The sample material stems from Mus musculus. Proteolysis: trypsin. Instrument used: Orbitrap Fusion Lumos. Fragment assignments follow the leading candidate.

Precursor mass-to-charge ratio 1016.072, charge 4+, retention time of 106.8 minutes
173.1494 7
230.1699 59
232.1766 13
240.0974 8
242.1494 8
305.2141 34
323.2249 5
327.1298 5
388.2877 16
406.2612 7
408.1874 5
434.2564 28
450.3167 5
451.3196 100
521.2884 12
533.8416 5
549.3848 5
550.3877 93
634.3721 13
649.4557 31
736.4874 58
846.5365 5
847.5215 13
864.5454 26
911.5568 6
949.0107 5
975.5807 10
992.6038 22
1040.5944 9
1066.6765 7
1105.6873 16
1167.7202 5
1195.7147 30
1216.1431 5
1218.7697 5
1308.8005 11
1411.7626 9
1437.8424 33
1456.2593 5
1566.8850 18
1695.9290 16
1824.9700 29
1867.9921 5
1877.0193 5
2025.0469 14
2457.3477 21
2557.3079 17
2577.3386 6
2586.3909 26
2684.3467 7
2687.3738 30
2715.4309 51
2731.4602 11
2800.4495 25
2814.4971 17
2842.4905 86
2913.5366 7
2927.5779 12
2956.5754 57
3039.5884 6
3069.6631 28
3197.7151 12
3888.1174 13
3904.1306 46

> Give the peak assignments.
- 451.3196: y1
- 550.3877: y2
- 736.4874: y4
- 2956.5754: b17
- 2715.4309: b15
- 305.2141: whole tag
- 1437.8424: b7
- 649.4557: y3
- 1195.7147: b5
- 1824.9700: b10
- 3069.6631: b18
- 434.2564: b1
- 2586.3909: b14
- 864.5454: y5
- 992.6038: y6
- 2457.3477: b13
- 1566.8850: b8
- 1695.9290: b9
- 1105.6873: y7
- 2025.0469: b12
- 634.3721: b3
- 847.5215: y5-NH3
- 521.2884: b2
- 3197.7151: b19
- 1308.8005: b6
- 975.5807: y6-NH3
- 242.1494: QL internal
- 406.2612: a1
- 1066.6765: b4
- 1218.7697: y8
- 1167.7202: a5
- 533.8416: b4++
- 846.5365: y5-H2O

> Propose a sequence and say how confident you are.
(+304.21)-ESLK(+304.21)ELEEEEAEK(+304.21)EEQLLQQSVVK(+304.21)
Reliability: 99%

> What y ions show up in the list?
y1, y2, y3, y4, y5, y6, y7 and y8.

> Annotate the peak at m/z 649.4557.
The signal at m/z 649.4557 corresponds to y3, namely the last 3 residues (VVK), charge 1+.